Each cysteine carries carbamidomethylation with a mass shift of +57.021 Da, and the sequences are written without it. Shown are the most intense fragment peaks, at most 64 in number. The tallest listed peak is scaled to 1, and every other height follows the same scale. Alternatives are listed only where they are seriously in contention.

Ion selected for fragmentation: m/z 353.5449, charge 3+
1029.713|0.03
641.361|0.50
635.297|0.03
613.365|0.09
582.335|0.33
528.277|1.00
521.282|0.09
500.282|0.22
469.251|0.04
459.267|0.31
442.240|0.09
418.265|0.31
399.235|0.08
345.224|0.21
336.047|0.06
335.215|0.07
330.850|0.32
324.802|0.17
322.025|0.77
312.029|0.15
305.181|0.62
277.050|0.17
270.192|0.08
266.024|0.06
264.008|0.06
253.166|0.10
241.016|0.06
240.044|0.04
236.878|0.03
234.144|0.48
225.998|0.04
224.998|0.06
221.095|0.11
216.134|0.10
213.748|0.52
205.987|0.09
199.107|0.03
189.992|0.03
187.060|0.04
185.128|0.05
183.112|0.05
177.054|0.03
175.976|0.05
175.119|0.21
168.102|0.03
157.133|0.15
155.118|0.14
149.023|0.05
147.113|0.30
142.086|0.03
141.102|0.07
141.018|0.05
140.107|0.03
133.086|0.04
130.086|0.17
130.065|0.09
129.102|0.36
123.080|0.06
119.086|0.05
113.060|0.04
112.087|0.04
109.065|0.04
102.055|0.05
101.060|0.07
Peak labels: 102.055 -> immonium E; 109.065 -> y2-NH3^2; 112.087 -> immonium R-NH3; 129.102 -> y1-H2O; 130.086 -> y1-NH3; 147.113 -> y1; 216.134 -> y2-H2O; 234.144 -> y2; 253.166 -> b2-NH3; 270.192 -> b2; 305.181 -> y3; 399.235 -> b3; 418.265 -> y4; 500.282 -> a4; 528.277 -> b4; 613.365 -> a5; 641.361 -> b5
Possible identities:
  LREEILASK 99%
Elemental formula: C46H83N13O15
Monoisotopic mass: 1057.6132 Da
Matched intensity: 46%
Backbone bonds with an ion: 7 of 8
Precursor neutral mass: 1057.613 Da
Order not fixed by the main ion series: L1-R2

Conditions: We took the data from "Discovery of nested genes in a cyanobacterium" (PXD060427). organism=Synechocystis sp. PCC 6803. Conditions of this sample: strain: PCC 6803; material: cells; genotype: wild type with plasmid pVZ322S expressing Slr1079-3xFLAG; treatment: bait: Slr1079-3xFLAG; time: 24 h after rhamnose induction; medium: CD medium (high-density cultivation); extract: anti-FLAG co-immunoprecipitation eluate. Digestion: trypsin. Note that the instrument was Q Exactive HF. These are deconvoluted peaks, so an ion of higher charge, the precursor included, can appear at its 1+ m/z.